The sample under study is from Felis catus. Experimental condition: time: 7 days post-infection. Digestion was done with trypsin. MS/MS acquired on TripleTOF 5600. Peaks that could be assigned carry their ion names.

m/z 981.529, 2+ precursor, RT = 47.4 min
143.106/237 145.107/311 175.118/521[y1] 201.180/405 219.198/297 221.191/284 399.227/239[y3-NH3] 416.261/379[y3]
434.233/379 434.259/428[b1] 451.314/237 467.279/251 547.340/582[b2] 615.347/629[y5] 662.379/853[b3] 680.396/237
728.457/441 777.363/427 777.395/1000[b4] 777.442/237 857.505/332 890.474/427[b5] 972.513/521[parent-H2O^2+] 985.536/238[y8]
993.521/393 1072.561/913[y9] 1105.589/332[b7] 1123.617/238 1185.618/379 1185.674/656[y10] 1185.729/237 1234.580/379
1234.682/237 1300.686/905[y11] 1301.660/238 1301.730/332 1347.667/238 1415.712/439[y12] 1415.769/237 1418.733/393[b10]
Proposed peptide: [+304.2054]-ELDDISQEIAQLQR
Conf.: very strong, 99%
Formula: C76[13C]7H140N23[15N]O30
Calculated monoisotopic mass: 1961.0372 Da
Share of listed intensity explained: 58%
Cleavages seen: 11 of 13
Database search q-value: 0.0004
Protein match: Epidermal growth factor receptor pathway substrate 15 like 1 (EPS15L1, A0ABI8AP85)
Residues: 463-476